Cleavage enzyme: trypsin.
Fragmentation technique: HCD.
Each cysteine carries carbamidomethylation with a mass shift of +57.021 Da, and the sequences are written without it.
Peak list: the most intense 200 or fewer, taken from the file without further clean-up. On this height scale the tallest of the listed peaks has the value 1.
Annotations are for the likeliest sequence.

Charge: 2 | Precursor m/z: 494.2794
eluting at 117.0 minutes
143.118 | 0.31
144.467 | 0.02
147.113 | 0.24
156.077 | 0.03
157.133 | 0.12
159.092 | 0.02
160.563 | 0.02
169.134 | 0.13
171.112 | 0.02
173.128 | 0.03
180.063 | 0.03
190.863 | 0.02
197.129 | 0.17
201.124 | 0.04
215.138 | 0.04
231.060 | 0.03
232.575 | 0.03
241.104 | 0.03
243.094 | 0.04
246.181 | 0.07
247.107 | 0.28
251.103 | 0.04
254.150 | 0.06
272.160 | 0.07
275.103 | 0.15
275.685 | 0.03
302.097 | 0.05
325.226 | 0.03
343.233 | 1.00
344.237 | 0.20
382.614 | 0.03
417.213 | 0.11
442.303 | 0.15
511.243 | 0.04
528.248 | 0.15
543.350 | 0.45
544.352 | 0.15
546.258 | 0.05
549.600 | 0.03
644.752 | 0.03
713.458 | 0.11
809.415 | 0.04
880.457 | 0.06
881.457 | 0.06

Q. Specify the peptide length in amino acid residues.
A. The peptide has 9 residues.

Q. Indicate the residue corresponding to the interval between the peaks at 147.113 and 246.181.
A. The interval measures 99.068 and matches valine (V), residue mass 99.068.

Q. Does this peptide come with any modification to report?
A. Yes. Reportable: cyclisation to pyroglutamate on the N-terminus.

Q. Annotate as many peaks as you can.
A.
147.113	y(1) +K
246.181	y(2) +V
343.233	y(3) +P
442.303	y(4) +V
543.350	y(5) +T
713.458	y(7) +GI
275.103	b(2) +[Gln->pyro-Glu]-QY
546.258	b(5) +GIT
325.226	y(3)-H2O
528.248	b(5)-H2O
247.107	a(2)
143.118	internal GI-CO
169.134	internal VP-CO
171.112	internal GI
173.128	internal TV-CO
197.129	internal VP
201.124	internal TV
215.138	internal IT
254.150	internal GIT-H2O
272.160	internal GIT
344.237	y(3)+i
544.352	y(5)+i

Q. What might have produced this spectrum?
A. [Gln->pyro-Glu]-QYGITVPVK
ID confidence: 0.99

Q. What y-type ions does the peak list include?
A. y1, y2, y3, y4, y5 and y7.

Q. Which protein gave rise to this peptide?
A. Uncharacterized protein rhs family (rhs family, Q68VD7, Bdellovibrio bacteriovorus), residues 147 to 155; it is shared, with other genes numbering 2.

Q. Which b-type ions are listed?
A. b2 and b5.

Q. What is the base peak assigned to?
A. For m/z 343.233, the assignment is y(3): the last 3 residues (PVK), charge 1+.